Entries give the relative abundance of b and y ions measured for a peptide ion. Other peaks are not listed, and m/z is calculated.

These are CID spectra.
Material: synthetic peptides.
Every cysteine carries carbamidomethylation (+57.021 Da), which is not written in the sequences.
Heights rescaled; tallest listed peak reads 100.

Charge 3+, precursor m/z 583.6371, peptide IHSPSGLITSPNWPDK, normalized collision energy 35
169.595;1 [b3²⁺] | 180.100;1 [y3²⁺] | 218.121;1 [b4²⁺] | 251.150;8 [b2] | 261.637;2 [b5²⁺] | 262.140;3 [y2]
273.140;1 [y4²⁺] | 290.148;1 [b6²⁺] | 330.161;3 [y5²⁺] | 338.182;4 [b3] | 359.193;42 [y3] | 378.687;23 [y6²⁺]
422.203;26 [y7²⁺] | 435.235;9 [b4] | 453.756;30 [b9²⁺] | 497.272;43 [b10²⁺] | 522.267;22 [b5] | 529.269;19 [y9²⁺]
545.272;12 [y4] | 602.820;8 [b12²⁺] | 614.322;3 [y11²⁺] | 659.315;8 [y5] | 692.373;50 [b7] | 695.859;92 [b13²⁺]
706.364;12 [y13²⁺] | 744.386;13 [b14²⁺] | 749.880;5 [y14²⁺] | 756.367;100 [y6] | 801.899;13 [b15²⁺] | 805.457;63 [b8]
818.410;10 [y15²⁺] | 843.400;42 [y7] | 906.504;10 [b9] | 944.447;64 [y8] | 993.536;5 [b10] | 1057.531;3 [y9]
1090.589;1 [b11] | 1170.615;1 [y10] | 1204.632;1 [b12] | 1227.637;1 [y11] | 1314.669;1 [y12] | 1411.722;1 [y13]

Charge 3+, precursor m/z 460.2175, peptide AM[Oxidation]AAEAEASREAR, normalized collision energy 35
175.119;4 [y1] | 188.103;1 [y3²⁺] | 219.080;11 [b2] | 246.156;4 [y2] | 266.154;1 [y4²⁺] | 290.117;6 [b3]
309.670;1 [y5²⁺] | 345.188;3 [y6²⁺] | 361.154;2 [b4] | 375.199;2 [y3] | 445.228;10 [y8²⁺] | 490.197;1 [b5]
502.727;1 [b10²⁺] | 509.749;17 [y9²⁺] | 531.300;1 [y4] | 545.268;24 [y10²⁺] | 561.234;1 [b6] | 567.248;2 [b11²⁺]
580.786;100 [y11²⁺] | 602.767;1 [b12²⁺] | 618.332;1 [y5] | 654.304;4 [y12²⁺] | 689.369;1 [y6] | 690.276;1 [b7]
761.313;1 [b8] | 848.345;1 [b9] | 889.449;1 [y8]

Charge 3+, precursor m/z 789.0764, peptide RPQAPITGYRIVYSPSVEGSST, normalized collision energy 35
227.132;1 [b4²⁺] | 294.130;1 [y3] | 332.200;1 [b6²⁺] | 351.151;3 [y4] | 382.220;1 [b3] | 411.235;1 [b8²⁺]
453.257;1 [b4] | 480.194;11 [y5] | 550.310;3 [b5] | 570.817;15 [b10²⁺] | 579.262;6 [y6] | 627.359;10 [b11²⁺]
663.394;7 [b6] | 666.294;5 [y7] | 676.893;70 [b12²⁺] | 691.352;27 [y13²⁺] | 758.425;66 [b13²⁺] | 763.347;45 [y8]
764.441;17 [b7] | 801.941;72 [b14²⁺] | 821.463;2 [b8] | 850.379;47 [y9] | 850.468;47 [b15²⁺] | 893.984;17 [b16²⁺]
908.460;3 [y17²⁺] | 943.518;100 [b17²⁺] | 956.986;5 [y18²⁺] | 984.526;3 [b9] | 992.505;4 [y19²⁺] | 1008.039;24 [b18²⁺]
1013.442;13 [y10] | 1036.550;21 [b19²⁺] | 1056.534;2 [y20²⁺] | 1080.066;55 [b20²⁺] | 1112.511;3 [y11] | 1123.582;7 [b21²⁺]
1140.627;2 [b10] | 1225.595;2 [y12] | 1253.711;1 [b11] | 1352.780;1 [b12] | 1381.696;1 [y13]

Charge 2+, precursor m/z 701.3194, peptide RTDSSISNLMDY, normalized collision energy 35
258.156;1 [b2] | 297.108;44 [y2] | 330.669;1 [b6²⁺] | 373.183;3 [b3] | 374.185;1 [b7²⁺] | 428.149;30 [y3]
431.207;3 [b8²⁺] | 460.215;5 [b4] | 487.749;59 [b9²⁺] | 541.233;13 [y4] | 547.247;10 [b5] | 553.269;29 [b10²⁺]
610.782;100 [b11²⁺] | 655.276;11 [y5] | 660.331;78 [b6] | 742.308;28 [y6] | 747.363;21 [b7] | 855.392;4 [y7]
861.406;36 [b8] | 942.424;2 [y8] | 974.490;74 [b9] | 1029.456;1 [y9] | 1105.531;75 [b10] | 1144.483;1 [y10]
1220.558;15 [b11]

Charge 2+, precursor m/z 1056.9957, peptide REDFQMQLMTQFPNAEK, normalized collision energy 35
347.193;2 [y3] | 401.178;23 [b3] | 461.235;4 [y4] | 467.735;1 [y8²⁺] | 524.748;3 [b8²⁺] | 533.255;1 [y9²⁺]
548.246;4 [b4] | 558.288;70 [y5] | 590.268;2 [b9²⁺] | 640.792;3 [b10²⁺] | 676.305;13 [b5] | 704.821;3 [b11²⁺]
705.357;34 [y6] | 719.347;1 [y12²⁺] | 778.355;6 [b12²⁺] | 783.376;1 [y13²⁺] | 807.345;18 [b6] | 826.882;2 [b13²⁺]
833.415;7 [y7] | 883.903;2 [b14²⁺] | 914.424;1 [y15²⁺] | 919.422;9 [b15²⁺] | 934.463;36 [y8] | 935.404;50 [b7]
978.945;1 [y16²⁺] | 1048.488;61 [b8] | 1065.503;10 [y9] | 1178.587;17 [y10] | 1179.529;59 [b9] | 1280.576;19 [b10]
1306.646;7 [y11] | 1408.635;63 [b11] | 1437.687;7 [y12] | 1555.703;100 [b12] | 1652.756;1 [b13] | 1712.813;20 [y14]
1766.799;6 [b14] | 1827.840;3 [y15] | 1837.836;7 [b15] | 1956.883;1 [y16] | 1966.879;3 [b16]

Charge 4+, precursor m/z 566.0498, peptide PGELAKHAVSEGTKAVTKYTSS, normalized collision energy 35
193.082;3 [y2] | 245.138;1 [b7³⁺] | 268.817;2 [b8³⁺] | 284.124;18 [b3] | 293.148;1 [y5²⁺] | 294.130;1 [y3]
298.674;1 [b6²⁺] | 301.840;1 [b9³⁺] | 367.203;9 [b7²⁺] | 381.540;2 [y11³⁺] | 392.872;5 [b12³⁺] | 393.206;5 [y7²⁺]
397.208;21 [b4] | 402.722;26 [b8²⁺] | 424.554;2 [y12³⁺] | 452.256;51 [b9²⁺] | 453.565;7 [y13³⁺] | 457.193;12 [y4]
468.245;26 [b5] | 469.253;16 [b14³⁺] | 486.588;5 [y14³⁺] | 492.932;36 [b15³⁺] | 495.772;14 [b10²⁺] | 510.267;53 [y15³⁺]
525.954;19 [b16³⁺] | 543.295;9 [y10²⁺] | 555.953;71 [y16³⁺] | 559.637;1 [b17³⁺] | 560.293;1 [b11²⁺] | 571.806;8 [y11²⁺]
585.288;10 [y5] | 588.804;14 [b12²⁺] | 596.340;39 [b6] | 602.335;6 [b18³⁺] | 622.330;17 [y18³⁺] | 636.328;14 [y12²⁺]
639.328;24 [b13²⁺] | 656.690;15 [b19³⁺] | 679.844;39 [y13²⁺] | 686.336;69 [y6] | 690.372;21 [b20³⁺] | 703.039;57 [y20³⁺]
703.375;57 [b14²⁺] | 719.383;17 [b21³⁺] | 722.046;100 [y21³⁺] | 729.378;30 [y14²⁺] | 733.399;4 [b7] | 738.894;9 [b15²⁺]
764.896;75 [y15²⁺] | 785.404;32 [y7] | 788.428;10 [b16²⁺] | 804.436;4 [b8] | 833.426;37 [y16²⁺] | 856.441;30 [y8]
897.473;3 [y17²⁺] | 903.505;9 [b9] | 984.531;2 [b19²⁺] | 984.536;2 [y9] | 989.534;1 [y19²⁺] | 990.537;1 [b10]
1035.055;1 [b20²⁺] | 1078.571;1 [b21²⁺] | 1082.566;1 [y21²⁺] | 1085.584;1 [y10] | 1119.579;1 [b11] | 1142.605;1 [y11]
1176.601;1 [b12] | 1271.648;1 [y12] | 1277.648;1 [b13] | 1358.680;1 [y13] | 1457.748;1 [y14]

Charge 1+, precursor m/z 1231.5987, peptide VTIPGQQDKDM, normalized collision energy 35
393.180;1 [y3] | 411.260;2 [b4] | 508.207;1 [y4] | 596.340;1 [b6] | 636.266;3 [y5] | 724.399;2 [b7]
764.324;1 [y6] | 821.346;3 [y7] | 839.426;2 [b8] | 918.399;100 [y8] | 967.521;2 [b9] | 1031.483;15 [y9]
1082.548;25 [b10] | 1132.530;1 [y10]

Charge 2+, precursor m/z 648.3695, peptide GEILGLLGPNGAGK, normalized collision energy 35
187.071;1 [b2] | 204.134;2 [y2] | 275.171;1 [y3] | 300.155;6 [b3] | 332.193;3 [y4] | 357.201;1 [y8²⁺]
413.239;5 [b4] | 442.253;1 [y10²⁺] | 446.236;1 [y5] | 470.261;4 [b5] | 498.795;4 [y11²⁺] | 543.289;29 [y6]
555.338;7 [y12²⁺] | 583.345;25 [b6] | 600.310;100 [y7] | 619.859;1 [y13²⁺] | 696.429;73 [b7] | 713.394;28 [y8]
753.451;25 [b8] | 826.478;6 [y9] | 850.503;1 [b9] | 883.500;22 [y10] | 964.546;3 [b10] | 996.584;6 [y11]
1021.568;1 [b11] | 1092.605;6 [b12] | 1109.668;1 [y12] | 1149.626;1 [b13]

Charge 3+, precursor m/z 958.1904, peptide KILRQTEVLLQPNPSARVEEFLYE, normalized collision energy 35
311.124;7 [y2] | 320.219;1 [b5²⁺] | 355.270;2 [b3] | 424.208;2 [y3] | 435.264;1 [b7²⁺] | 511.371;1 [b4]
541.340;6 [b9²⁺] | 571.276;3 [y4] | 578.288;1 [y9²⁺] | 597.882;12 [b10²⁺] | 639.430;3 [b5] | 661.911;41 [b11²⁺]
670.330;2 [y11²⁺] | 700.319;2 [y5] | 710.438;5 [b12²⁺] | 727.352;4 [y12²⁺] | 740.478;3 [b6] | 767.459;8 [b13²⁺]
775.878;20 [y13²⁺] | 829.361;4 [y6] | 839.907;5 [y14²⁺] | 869.520;6 [b7] | 896.449;3 [y15²⁺] | 928.430;6 [y7]
968.589;5 [b8] | 973.071;2 [b17²⁺] | 1002.525;2 [y17²⁺] | 1022.605;9 [b18²⁺] | 1081.673;9 [b9] | 1084.531;2 [y8]
1087.126;16 [b19²⁺] | 1117.571;2 [y19²⁺] | 1151.647;27 [b20²⁺] | 1155.568;3 [y9] | 1181.600;2 [y20²⁺] | 1194.757;8 [b10]
1225.182;49 [b21²⁺] | 1242.600;4 [y10] | 1259.651;4 [y21²⁺] | 1281.724;100 [b22²⁺] | 1316.193;2 [y22²⁺] | 1322.815;20 [b11]
1339.653;9 [y11] | 1363.255;3 [b23²⁺] | 1372.734;4 [y23²⁺] | 1419.868;1 [b12] | 1453.696;1 [y12] | 1533.911;2 [b13]
1550.749;18 [y13] | 1630.964;1 [b14] | 1678.807;1 [y14] | 1791.891;1 [y15]

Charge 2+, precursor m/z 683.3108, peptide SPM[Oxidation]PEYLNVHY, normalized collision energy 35
319.140;11 [y2] | 323.171;1 [y5²⁺] | 332.127;6 [b3] | 418.208;4 [y3] | 429.180;2 [b4] | 469.224;1 [y7²⁺]
517.751;8 [y8²⁺] | 532.251;11 [y4] | 558.223;18 [b5] | 591.268;100 [y9²⁺] | 592.774;84 [b10²⁺] | 639.795;20 [y10²⁺]
645.336;15 [y5] | 721.286;6 [b6] | 808.399;11 [y6] | 834.370;5 [b7] | 937.441;5 [y7] | 948.413;3 [b8]
1034.494;100 [y8] | 1047.482;15 [b9] | 1181.530;9 [y9] | 1184.541;9 [b10] | 1278.582;1 [y10]

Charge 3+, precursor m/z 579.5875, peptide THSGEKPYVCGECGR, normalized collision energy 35
163.577;1 [b3²⁺] | 175.119;1 [y1] | 192.087;1 [b4²⁺] | 232.140;1 [y2] | 239.114;16 [b2] | 261.110;1 [y4²⁺]
289.621;1 [y5²⁺] | 326.146;2 [b3] | 369.182;1 [b7²⁺] | 369.637;2 [y6²⁺] | 383.167;1 [b4] | 392.171;4 [y3]
419.171;1 [y7²⁺] | 450.714;1 [b8²⁺] | 500.248;3 [b9²⁺] | 500.702;2 [y8²⁺] | 512.210;1 [b5] | 521.214;1 [y4]
549.229;7 [y9²⁺] | 578.235;1 [y5] | 580.264;1 [b10²⁺] | 608.774;1 [b11²⁺] | 613.276;4 [y10²⁺] | 640.305;1 [b6]
673.296;1 [b12²⁺] | 677.798;1 [y11²⁺] | 706.308;37 [y12²⁺] | 737.358;1 [b7] | 738.266;10 [y6] | 749.824;100 [y13²⁺]
753.311;1 [b13²⁺] | 781.822;1 [b14²⁺] | 818.354;1 [y14²⁺] | 837.334;3 [y7] | 900.421;1 [b8] | 999.489;1 [b9]
1000.398;1 [y8] | 1097.450;8 [y9] | 1159.520;1 [b10] | 1216.542;1 [b11] | 1225.545;1 [y10] | 1345.584;1 [b12]
1411.609;1 [y12]

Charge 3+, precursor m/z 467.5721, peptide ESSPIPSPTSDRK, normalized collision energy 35
147.113;1 [y1] | 217.082;1 [b2] | 253.140;1 [y4²⁺] | 303.214;1 [y2] | 303.664;1 [y5²⁺] | 304.114;1 [b3]
352.190;1 [y6²⁺] | 395.706;11 [y7²⁺] | 401.167;1 [b4] | 418.241;1 [y3] | 444.233;100 [y8²⁺] | 500.775;3 [y9²⁺]
505.273;1 [y4] | 549.301;12 [y10²⁺] | 592.817;3 [y11²⁺] | 606.321;1 [y5] | 611.304;1 [b6] | 627.802;1 [b12²⁺]
636.333;1 [y12²⁺] | 703.373;1 [y6] | 795.388;1 [b8] | 887.458;1 [y8] | 1098.495;1 [b11]

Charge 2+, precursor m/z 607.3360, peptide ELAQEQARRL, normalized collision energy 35
243.134;4 [b2] | 288.203;8 [y2] | 314.171;3 [b3] | 322.204;10 [y5²⁺] | 386.725;3 [y6²⁺] | 442.230;3 [b4]
444.304;1 [y3] | 450.754;3 [y7²⁺] | 463.738;1 [b8²⁺] | 486.273;31 [y8²⁺] | 515.341;2 [y4] | 541.789;100 [b9²⁺]
542.815;69 [y9²⁺] | 571.272;3 [b5] | 643.400;9 [y5] | 699.331;1 [b6] | 770.368;2 [b7] | 772.442;1 [y6]
900.501;1 [y7] | 926.469;9 [b8] | 971.538;1 [y8] | 1084.622;1 [y9]

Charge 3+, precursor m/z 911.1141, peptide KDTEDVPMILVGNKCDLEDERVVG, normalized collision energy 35
274.176;1 [y3] | 280.164;1 [y5²⁺] | 295.127;1 [b5²⁺] | 345.177;2 [b3] | 393.187;2 [b7²⁺] | 402.198;1 [y7²⁺]
430.277;9 [y4] | 474.219;4 [b4] | 515.250;5 [b9²⁺] | 516.254;2 [y9²⁺] | 559.320;59 [y5] | 589.246;17 [b5]
596.269;2 [y10²⁺] | 621.326;12 [b11²⁺] | 660.317;10 [y11²⁺] | 674.347;13 [y6] | 688.315;26 [b6] | 706.858;4 [b13²⁺]
717.338;7 [y12²⁺] | 745.849;13 [y13²⁺] | 785.368;7 [b7] | 795.383;16 [y14²⁺] | 803.389;14 [y7] | 850.921;8 [b15²⁺]
851.925;14 [y15²⁺] | 916.408;22 [b8] | 916.473;22 [y8] | 964.976;5 [b17²⁺] | 973.987;3 [y17²⁺] | 1022.514;100 [y18²⁺]
1029.492;26 [b9] | 1029.498;26 [b18²⁺] | 1031.500;18 [y9] | 1072.048;50 [y19²⁺] | 1087.011;44 [b19²⁺] | 1129.561;31 [y20²⁺]
1142.576;17 [b10] | 1151.532;4 [b20²⁺] | 1191.531;32 [y10] | 1194.083;8 [y21²⁺] | 1229.583;3 [b21²⁺] | 1241.645;19 [b11]
1244.607;46 [y22²⁺] | 1279.117;2 [b22²⁺] | 1298.666;6 [b12] | 1302.120;73 [y23²⁺] | 1319.626;7 [y11] | 1328.651;1 [b23²⁺]
1412.709;3 [b13] | 1433.669;4 [y12] | 1490.690;19 [y13] | 1540.804;1 [b14] | 1589.759;4 [y14] | 1700.835;1 [b15]
1702.843;3 [y15] | 1815.862;1 [b16] | 1815.927;1 [y16] | 1946.967;1 [y17]